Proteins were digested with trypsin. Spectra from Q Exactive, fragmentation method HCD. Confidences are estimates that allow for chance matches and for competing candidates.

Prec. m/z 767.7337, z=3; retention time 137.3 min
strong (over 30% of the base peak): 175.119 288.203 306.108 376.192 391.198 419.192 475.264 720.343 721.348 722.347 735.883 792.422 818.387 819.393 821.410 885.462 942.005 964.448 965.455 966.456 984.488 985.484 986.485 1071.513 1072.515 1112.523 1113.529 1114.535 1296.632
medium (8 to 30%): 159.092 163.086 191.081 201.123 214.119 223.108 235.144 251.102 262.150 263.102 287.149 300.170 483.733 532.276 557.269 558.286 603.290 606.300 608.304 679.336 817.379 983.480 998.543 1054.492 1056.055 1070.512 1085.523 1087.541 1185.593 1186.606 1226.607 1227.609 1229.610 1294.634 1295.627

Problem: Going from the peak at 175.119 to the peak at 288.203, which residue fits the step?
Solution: The distance between the peaks is 113.084, which fits the residue mass of leucine or isoleucine (L/I), 113.084.

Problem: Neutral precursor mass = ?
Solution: Evaluating 3 × (m/z − 1.00728) gives 2300.179 Da.

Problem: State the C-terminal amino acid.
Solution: R, that is, arginine.

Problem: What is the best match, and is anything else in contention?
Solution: (carb)-FDLLWLIQDKPDKENDLR (confidence 90%)

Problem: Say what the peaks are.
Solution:
159.092: W immonium
163.086: a1
175.119: y1
191.081: b1
288.203: y2
306.108: b2
391.198: a3
419.192: b3
532.276: b4
606.300: y10-H2O++
679.336: y11++
735.883: y12++
792.422: y13++
885.462: y14++
942.005: y15++
986.485: y8
998.543: y16++
1056.055: y17++
1229.610: y10